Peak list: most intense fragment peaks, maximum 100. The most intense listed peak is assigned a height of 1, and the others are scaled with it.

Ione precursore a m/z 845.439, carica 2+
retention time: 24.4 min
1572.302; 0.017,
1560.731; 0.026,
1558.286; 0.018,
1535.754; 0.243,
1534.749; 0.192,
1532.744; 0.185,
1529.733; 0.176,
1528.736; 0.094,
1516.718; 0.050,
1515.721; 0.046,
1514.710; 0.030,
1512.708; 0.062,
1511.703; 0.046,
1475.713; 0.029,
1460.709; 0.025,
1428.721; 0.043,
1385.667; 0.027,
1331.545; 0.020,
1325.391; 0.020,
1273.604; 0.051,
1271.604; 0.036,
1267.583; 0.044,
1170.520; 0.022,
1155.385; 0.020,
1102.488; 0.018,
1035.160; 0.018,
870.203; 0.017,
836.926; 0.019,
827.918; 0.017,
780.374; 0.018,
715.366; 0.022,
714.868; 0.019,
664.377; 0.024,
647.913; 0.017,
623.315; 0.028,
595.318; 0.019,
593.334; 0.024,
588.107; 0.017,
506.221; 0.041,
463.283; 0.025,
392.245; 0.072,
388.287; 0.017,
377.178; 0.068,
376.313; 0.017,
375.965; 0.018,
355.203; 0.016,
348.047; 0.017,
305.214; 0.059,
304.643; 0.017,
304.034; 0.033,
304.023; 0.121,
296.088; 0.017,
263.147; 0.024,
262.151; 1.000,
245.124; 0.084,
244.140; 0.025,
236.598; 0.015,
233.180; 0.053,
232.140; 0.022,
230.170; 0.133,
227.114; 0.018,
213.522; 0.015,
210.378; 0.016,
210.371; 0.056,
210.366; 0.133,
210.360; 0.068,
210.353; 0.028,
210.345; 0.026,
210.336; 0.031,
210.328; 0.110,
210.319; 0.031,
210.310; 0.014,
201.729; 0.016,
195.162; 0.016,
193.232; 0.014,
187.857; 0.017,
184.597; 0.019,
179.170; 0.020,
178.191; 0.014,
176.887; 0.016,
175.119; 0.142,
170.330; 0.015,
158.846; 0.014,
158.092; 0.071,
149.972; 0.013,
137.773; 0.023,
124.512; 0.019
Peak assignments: 175.119 is y1 | 262.151 is y2 | 377.178 is y3 | 506.221 is y4 | 392.245 is b1 | 463.283 is b2 | 623.315 is b3 | 1428.721 is b7 | 714.868 is b7^2 | 158.092 is y1-NH3 | 244.140 is y2-H2O | 245.124 is y2-NH3 | 595.318 is a3 | 836.926 is parent-NH3^2 | 664.377 is int AC[+57.0215]K[+304.2071] | 305.214 is whole tag | 715.366 is b7^2+i
First choice: [+304.2071]-SAC[+57.0215]K[+304.2071]EEDSR
Confidence in the match: 99%
PTMs: a TMTpro tag on the N-terminus, carbamidomethylation on C3 and a TMTpro tag on K4
Elemental formula: C56[13C]14H118N16[15N]4O25S
Calculated mass: 1688.8649 Da
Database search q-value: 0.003
Protein: Murinoglobulin 1 like 1 (Mug5, A0A8I5Y1T7)
Protein positions: 274-282
Protein's organism: Rattus norvegicus
Precursor neutral mass: 1688.863 Da

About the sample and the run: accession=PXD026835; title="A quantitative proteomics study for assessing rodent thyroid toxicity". The sample was taken from Rattus norvegicus. Experimental condition: strain: Wistar (RjHan:WI), male; material: liver; fraction: 2. Digestion of the proteins employed trypsin. Acquisition details: instrument Q Exactive HF, fragmentation HCD.